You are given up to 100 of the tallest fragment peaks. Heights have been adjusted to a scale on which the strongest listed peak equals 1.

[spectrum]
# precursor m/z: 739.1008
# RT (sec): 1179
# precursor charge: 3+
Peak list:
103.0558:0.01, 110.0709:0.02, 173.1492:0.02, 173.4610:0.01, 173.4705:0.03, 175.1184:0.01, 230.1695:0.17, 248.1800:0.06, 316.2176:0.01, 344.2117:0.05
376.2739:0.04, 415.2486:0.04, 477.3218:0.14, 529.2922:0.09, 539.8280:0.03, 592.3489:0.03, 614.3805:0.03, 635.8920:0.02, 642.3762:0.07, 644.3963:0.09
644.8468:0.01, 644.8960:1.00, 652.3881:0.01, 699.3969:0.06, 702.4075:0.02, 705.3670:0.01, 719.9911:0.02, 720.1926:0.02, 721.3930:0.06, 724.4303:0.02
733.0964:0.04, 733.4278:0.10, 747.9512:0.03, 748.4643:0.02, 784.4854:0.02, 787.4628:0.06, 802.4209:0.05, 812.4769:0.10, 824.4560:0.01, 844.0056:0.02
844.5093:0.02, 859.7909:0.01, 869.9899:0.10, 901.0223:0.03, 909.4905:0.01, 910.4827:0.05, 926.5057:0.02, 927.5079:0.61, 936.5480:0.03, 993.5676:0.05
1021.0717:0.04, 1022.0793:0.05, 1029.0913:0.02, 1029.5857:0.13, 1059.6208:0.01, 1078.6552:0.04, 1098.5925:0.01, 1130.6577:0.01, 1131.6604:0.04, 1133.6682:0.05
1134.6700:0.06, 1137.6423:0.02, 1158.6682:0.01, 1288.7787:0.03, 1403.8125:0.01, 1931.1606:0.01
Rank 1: [TMT6plex]-NANIGIDPIK[TMT6plex]EDTK[TMT6plex]
Estimated probability: 0.99
Other possibilities: n/a
Molecular formula: C89[13C]12H170N21[15N]3O30; Monoisotopic mass: 2214.2828 Da; Precursor error: -1.0 ppm; Matched intensity: 77%; From protein: Uncharacterized protein (CTHT_0005230, G0RY33); Position in protein: 113-126
Peaks accounted for: 376.2739 = y1 +K[TMT6plex]; 477.3218 = y2 +T; 592.3489 = y3 +D; 721.3930 = y4 +E; 1078.6552 = y5 +K[TMT6plex]; 539.8280 = y5^2; 1288.7787 = y7 +PI; 644.8960 = y7^2; 1403.8125 = y8 +D; 702.4075 = y8^2; 787.4628 = y10^2 +GI; 844.0056 = y11^2 +I; 901.0223 = y12^2 +N; 936.5480 = y13^2 +A; 344.2117 = b1 +[TMT6plex]-N; 415.2486 = b2 +A; 529.2922 = b3 +N; 642.3762 = b4 +I; 699.3969 = b5 +G; 812.4769 = b6 +I; 927.5079 = b7 +D; 1137.6423 = b9 +PI; 747.9512 = b10^2 +K[TMT6plex]; 869.9899 = b12^2 +ED; 635.8920 = y7-H2O^2; 909.4905 = b7-H2O; 910.4827 = b7-NH3; 316.2176 = a1; 614.3805 = a4; 784.4854 = a6; 733.0964 = parent-H2O^3; 733.4278 = parent-NH3^3; 230.1695 = whole tag; 844.5093 = y11^2 iso1

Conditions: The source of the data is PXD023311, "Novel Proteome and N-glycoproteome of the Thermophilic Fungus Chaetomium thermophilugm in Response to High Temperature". Species: Thermochaetoides thermophila. Sample conditions: strain: CGMCC 3.17990; material: mycelium; medium: CCM medium; time: 3 days growth; temperature: 30, 50 and 55 °C mixed in one TMT set; fraction: 17. The digesting enzyme was trypsin. Acquisition: HCD on Q Exactive Plus.